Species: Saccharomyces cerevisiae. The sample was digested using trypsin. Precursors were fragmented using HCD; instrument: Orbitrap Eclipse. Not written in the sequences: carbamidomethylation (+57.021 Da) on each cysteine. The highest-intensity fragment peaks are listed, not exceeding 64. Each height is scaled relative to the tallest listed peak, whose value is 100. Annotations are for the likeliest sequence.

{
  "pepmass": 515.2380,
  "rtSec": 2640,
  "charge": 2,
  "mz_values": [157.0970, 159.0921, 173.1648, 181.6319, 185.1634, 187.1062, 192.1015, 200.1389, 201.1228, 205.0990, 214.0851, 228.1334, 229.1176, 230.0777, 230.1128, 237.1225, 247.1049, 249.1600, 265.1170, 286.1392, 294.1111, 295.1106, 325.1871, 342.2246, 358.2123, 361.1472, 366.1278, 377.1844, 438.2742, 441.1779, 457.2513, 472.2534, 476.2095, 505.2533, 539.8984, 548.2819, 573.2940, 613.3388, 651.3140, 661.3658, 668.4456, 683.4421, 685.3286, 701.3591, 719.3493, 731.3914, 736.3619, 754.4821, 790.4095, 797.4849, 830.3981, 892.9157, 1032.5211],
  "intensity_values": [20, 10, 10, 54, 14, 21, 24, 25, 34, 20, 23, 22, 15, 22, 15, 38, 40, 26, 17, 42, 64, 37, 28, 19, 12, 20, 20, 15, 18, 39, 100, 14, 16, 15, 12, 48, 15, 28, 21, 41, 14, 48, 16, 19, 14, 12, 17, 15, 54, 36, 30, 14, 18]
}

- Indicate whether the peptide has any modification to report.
  Yes. Modification(s): oxidation on M7.

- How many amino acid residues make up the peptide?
  Residues: 8.

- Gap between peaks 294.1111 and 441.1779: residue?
  The distance between the peaks is 147.0668, which fits the residue mass of phenylalanine (F), 147.0684.

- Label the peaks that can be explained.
  y2	294.11
b2-H2O	247.10
y3	441.18
a2	237.12
internal NPL	325.19
y5	651.31
b3-H2O	361.15
y6-CH4SO	701.36
b2	265.12
b6	736.36
b4	476.21
y2-CH4SO	230.11
internal NPLF	472.25
internal PLF	358.21

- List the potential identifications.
  YTNPLFM[+15.9949]Q (confident, 99%)

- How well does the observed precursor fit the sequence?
  The m/z should be 515.2391 in theory, so the error is -2.2 ppm.

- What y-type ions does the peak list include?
  y2, y3 and y5.

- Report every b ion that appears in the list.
  b2, b4 and b6.

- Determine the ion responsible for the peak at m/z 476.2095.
  The peak at m/z 476.2095 is the ion b4, which here means the first 4 residues (YTNP), charge 1+.